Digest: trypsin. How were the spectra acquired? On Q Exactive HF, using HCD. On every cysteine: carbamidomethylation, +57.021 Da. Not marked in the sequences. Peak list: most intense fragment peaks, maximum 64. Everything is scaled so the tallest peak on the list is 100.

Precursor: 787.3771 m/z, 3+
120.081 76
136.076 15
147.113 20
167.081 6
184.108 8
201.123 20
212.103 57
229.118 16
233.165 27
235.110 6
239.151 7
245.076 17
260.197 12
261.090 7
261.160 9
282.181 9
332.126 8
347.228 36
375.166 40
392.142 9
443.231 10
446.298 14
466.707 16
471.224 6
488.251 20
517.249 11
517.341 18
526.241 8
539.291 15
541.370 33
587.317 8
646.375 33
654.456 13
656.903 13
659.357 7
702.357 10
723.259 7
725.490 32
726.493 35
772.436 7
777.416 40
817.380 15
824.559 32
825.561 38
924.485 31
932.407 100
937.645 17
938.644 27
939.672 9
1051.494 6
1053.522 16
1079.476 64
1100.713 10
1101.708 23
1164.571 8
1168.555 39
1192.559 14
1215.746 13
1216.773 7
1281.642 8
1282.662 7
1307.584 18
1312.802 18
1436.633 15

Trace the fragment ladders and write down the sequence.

Given a precursor m/z of 787.3771 and a charge of 3+, the neutral mass equals 2359.109 Da.

y series read C-terminus first; origin at water plus a proton (19.018):
y1 147.113: +128.095 = K
y2 260.197: +113.084 = L/I
y3 347.228: +87.031 = S
y4 446.298: +99.070 = V
y5 517.341: +71.043 = A
y6 646.375: +129.034 = E
y7 777.416: +131.041 = M
y8 924.485: +147.069 = F
y9 1053.522: +129.037 = E
y10 1168.555: +115.033 = D
y11 1281.642: +113.087 = L/I
The last y ion falls 1078.47 short of MH+, which corresponds to a gap, not read here

b fragments, read from the N-terminus, starting with one proton (1.007):
b? 539.291: +538.284 = a gap, not read here
b? 702.357: +163.066 = Y
b? 817.380: +115.023 = D
b? 932.407: +115.027 = D
b? 1079.476: +147.069 = F
b? 1192.559: +113.083 = L/I
b? 1307.584: +115.025 = D
b? 1436.633: +129.049 = E

From these steps alone: <538.284>YDDFLDEFMEAVSLK. L is written for L/I.

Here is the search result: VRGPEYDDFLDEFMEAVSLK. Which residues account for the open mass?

- VRGPE: calculated 538.286, observed 538.284
Total: 2359.104 Da calculated, 2359.109 Da from the precursor.

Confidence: high
Matched peaks:
| m/z | ion |
|---|---|
| 147.113 | y1 |
| 260.197 | y2 |
| 347.228 | y3 |
| 446.298 | y4 |
| 517.341 | y5 |
| 646.375 | y6 |
| 777.416 | y7 |
| 924.485 | y8 |
| 1053.522 | y9 |
| 1168.555 | y10 |
| 1281.642 | y11 |
| 539.291 | b5 |
| 702.357 | b6 |
| 817.380 | b7 |
| 932.407 | b8 |
| 466.707 | b8 2+ |
| 1079.476 | b9 |
| 1192.559 | b10 |
| 1307.584 | b11 |
| 1436.633 | b12 |
| 239.151 | b2-NH3 |
| 120.081 | b2-NH3 2+ |
| 1164.571 | a10 |
| 201.123 | int SL |
| 229.118 | int LD |
| 233.165 | int FL-CO |
| 245.076 | int DE |
| 261.090 | int ME |
| 261.160 | int FL |
| 332.126 | int MEA |
| 392.142 | int DEF |
| 136.076 | immonium Y |